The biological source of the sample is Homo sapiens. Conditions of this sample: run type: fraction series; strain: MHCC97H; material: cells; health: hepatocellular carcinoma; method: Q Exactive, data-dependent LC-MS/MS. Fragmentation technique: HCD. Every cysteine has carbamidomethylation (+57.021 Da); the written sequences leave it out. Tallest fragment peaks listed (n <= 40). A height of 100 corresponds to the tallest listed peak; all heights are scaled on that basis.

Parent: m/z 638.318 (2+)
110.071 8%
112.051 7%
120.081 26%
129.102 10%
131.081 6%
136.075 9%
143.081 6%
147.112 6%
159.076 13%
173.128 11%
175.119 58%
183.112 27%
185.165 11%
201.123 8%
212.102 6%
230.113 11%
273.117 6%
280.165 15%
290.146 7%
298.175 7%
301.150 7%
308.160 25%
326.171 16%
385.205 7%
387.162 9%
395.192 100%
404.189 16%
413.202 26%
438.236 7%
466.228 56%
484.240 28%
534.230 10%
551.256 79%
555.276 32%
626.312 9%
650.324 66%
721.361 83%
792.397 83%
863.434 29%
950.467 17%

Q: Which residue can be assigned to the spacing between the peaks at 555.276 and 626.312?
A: The gap equals 71.036 and corresponds to alanine (A), which has a residue mass of 71.037.

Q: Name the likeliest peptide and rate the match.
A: (pyro)-QTLSAAAVFNDR
Match confidence: 99%

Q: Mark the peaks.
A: 175.119 [y1], 290.146 [y2], 404.189 [y3], 551.256 [y4], 650.324 [y5], 721.361 [y6], 792.397 [y7], 863.434 [y8], 950.467 [y9], 326.171 [b3], 413.202 [b4], 484.240 [b5], 555.276 [b6], 626.312 [b7], 273.117 [y2-NH3], 387.162 [y3-NH3], 534.230 [y4-NH3], 308.160 [b3-H2O], 395.192 [b4-H2O], 466.228 [b5-H2O], 298.175 [a3], 385.205 [a4], 131.081 [int(SA-CO)], 143.081 [int(AA)], 159.076 [int(SA)], 173.128 [int(LS-CO)], 183.112 [int(LS-H2O)], 201.123 [int(LS)], 212.102 [int(SAA-H2O)], 230.113 [int(SAA)], 301.150 [int(SAAA)], 120.081 [immonium F]

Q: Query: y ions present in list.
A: y1, y2, y3, y4, y5, y6, y7, y8 and y9.

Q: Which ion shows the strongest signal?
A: m/z 395.192 is b4-H2O: the first 4 residues (QTLS), charge 1+ after loss of water.

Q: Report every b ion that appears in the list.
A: b3, b4, b5, b6 and b7.